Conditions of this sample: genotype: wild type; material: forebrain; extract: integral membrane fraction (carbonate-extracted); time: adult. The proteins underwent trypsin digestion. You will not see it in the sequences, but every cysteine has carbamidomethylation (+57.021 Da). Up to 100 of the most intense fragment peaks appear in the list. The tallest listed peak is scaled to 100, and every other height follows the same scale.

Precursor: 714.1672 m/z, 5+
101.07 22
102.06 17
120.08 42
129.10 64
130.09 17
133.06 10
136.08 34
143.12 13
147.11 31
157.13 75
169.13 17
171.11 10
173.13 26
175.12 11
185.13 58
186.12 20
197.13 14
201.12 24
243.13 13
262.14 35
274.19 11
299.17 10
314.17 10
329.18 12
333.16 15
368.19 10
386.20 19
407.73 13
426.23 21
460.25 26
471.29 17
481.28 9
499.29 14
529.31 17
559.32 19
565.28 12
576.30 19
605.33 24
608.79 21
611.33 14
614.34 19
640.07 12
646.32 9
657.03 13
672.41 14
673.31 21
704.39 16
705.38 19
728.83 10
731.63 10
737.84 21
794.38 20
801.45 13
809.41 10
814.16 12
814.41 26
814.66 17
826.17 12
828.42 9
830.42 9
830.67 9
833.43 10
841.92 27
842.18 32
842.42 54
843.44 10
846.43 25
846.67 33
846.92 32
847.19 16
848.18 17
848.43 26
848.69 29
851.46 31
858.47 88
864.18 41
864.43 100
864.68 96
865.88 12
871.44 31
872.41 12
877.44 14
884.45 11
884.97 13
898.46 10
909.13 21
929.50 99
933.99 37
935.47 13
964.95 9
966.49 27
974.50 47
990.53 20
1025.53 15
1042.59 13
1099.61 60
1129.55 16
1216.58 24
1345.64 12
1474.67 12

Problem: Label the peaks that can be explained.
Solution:
147.11,y1
262.14,y2
576.30,y5
704.39,y6
851.46,y7
426.23,y7(2+)
966.49,y8
1129.55,y9
565.28,y9(2+)
1216.58,y10
608.79,y10(2+)
1345.64,y11
673.31,y11(2+)
1474.67,y12
737.84,y12(2+)
794.38,y13(2+)
809.41,y20(3+)
871.44,y22(3+)
909.13,y23(3+)
974.50,y25(3+)
185.13,b2
314.17,b3
646.32,b6
884.45,b16(2+)
933.99,b17(2+)
990.53,b18(2+)
129.10,y1-H2O
130.09,y1-NH3
728.83,y12-H2O(2+)
841.92,y14-H2O(2+)
157.13,a2
333.16,int(M[Oxidation]GK)
102.06,imm(E)
120.08,imm(F)
136.08,imm(Y)

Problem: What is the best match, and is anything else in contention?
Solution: IAEM[Oxidation]GKPVLGENNRLEVIIEESYDFKNTVDK
Confidence in the match: high, 99%
Other candidates: nothing close
Probably mixed in: SLQGLAGEIVGEVR, 2+, precursor 714.40. Ions: y1 175.12, b2 201.12, y2 274.19, b3 329.18, b4 386.20, y4 460.25, b5 499.29, y5 559.32, y7 801.45, y8 858.47, y9 929.50, y10 1042.59, y11 1099.61